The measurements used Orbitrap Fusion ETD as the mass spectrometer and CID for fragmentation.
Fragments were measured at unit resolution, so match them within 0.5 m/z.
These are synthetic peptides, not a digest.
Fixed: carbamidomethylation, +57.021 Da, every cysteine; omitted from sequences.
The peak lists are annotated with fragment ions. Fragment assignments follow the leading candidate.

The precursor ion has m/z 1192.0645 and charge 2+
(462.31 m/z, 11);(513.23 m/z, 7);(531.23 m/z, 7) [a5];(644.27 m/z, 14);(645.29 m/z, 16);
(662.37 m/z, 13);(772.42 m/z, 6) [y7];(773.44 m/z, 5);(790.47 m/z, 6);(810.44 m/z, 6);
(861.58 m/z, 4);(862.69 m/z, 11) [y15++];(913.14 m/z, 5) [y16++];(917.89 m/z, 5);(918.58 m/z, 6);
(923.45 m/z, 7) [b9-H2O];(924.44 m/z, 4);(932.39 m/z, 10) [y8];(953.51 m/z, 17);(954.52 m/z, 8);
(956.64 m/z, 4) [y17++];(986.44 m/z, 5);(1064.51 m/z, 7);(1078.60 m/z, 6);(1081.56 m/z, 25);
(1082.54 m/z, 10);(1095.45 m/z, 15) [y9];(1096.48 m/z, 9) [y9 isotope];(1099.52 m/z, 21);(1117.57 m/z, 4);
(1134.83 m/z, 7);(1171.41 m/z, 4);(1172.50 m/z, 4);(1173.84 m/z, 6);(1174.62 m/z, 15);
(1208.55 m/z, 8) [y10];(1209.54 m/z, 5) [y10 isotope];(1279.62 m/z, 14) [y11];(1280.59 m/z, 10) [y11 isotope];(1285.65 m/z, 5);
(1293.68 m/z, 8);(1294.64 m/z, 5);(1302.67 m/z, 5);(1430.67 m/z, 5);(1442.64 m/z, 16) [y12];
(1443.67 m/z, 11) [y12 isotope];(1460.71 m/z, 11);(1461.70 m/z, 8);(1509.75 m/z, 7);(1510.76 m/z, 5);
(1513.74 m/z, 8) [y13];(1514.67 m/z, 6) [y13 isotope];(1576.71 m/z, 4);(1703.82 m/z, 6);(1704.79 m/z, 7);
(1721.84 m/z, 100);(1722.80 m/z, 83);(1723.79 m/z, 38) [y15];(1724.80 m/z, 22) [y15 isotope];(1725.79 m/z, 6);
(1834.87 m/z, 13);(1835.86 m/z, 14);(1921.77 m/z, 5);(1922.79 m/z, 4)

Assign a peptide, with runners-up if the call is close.
DINESTPLAYALYCGHTACVK [fairly high]

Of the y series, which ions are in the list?
y7, y8, y9, y10, y11, y12, y13, y15, y16 and y17.

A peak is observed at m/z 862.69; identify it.
m/z 862.69 is assigned as y15++, that is, the last 15 residues (PLAYALYCGHTACVK), charge 2+.